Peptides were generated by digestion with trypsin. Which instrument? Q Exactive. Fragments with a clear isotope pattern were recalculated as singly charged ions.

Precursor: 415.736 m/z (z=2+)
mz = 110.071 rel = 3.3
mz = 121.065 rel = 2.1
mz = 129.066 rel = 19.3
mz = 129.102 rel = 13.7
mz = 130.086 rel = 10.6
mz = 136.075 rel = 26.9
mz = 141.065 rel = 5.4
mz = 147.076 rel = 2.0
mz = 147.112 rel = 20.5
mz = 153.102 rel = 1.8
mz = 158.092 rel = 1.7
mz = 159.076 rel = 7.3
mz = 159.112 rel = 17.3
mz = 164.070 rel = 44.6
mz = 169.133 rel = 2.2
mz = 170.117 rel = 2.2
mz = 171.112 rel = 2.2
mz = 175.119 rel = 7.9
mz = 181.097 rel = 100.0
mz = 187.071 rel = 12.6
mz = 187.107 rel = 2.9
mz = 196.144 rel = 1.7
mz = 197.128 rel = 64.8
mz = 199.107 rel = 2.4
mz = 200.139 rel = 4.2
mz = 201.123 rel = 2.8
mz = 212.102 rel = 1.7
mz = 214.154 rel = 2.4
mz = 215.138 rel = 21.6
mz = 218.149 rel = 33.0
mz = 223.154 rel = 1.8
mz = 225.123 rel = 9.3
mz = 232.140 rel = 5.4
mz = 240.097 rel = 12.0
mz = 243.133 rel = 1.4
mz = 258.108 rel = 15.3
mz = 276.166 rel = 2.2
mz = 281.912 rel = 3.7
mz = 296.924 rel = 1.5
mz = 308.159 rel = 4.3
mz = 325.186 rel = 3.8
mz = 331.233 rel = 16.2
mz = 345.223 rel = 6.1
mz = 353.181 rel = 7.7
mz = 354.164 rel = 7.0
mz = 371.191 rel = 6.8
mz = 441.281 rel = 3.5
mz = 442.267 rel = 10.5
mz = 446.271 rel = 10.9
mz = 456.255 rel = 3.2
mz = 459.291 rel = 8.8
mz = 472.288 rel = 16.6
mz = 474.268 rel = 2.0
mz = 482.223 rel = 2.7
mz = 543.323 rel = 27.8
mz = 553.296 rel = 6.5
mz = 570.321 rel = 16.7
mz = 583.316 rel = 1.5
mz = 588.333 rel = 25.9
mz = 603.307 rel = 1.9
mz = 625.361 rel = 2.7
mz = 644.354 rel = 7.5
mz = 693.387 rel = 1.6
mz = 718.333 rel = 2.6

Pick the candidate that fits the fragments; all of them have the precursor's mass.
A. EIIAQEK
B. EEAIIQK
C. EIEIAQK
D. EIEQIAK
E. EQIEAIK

Choice D, EIEQIAK.

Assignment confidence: near certain
Labelled peaks: 129.102 [y1-H2O], 130.086 [y1-NH3], 147.112 [y1], 200.139 [y2-H2O], 201.123 [y2-NH3], 215.138 [a2], 218.149 [y2], 225.123 [b2-H2O], 243.133 [b2], 331.233 [y3], 353.181 [internal-IEQ-H2O], 354.164 [b3-H2O], 371.191 [internal-IEQ], 441.281 [y4-H2O], 442.267 [y4-NH3], 459.291 [y4], 482.223 [b4-H2O], 570.321 [y5-H2O], 588.333 [y5]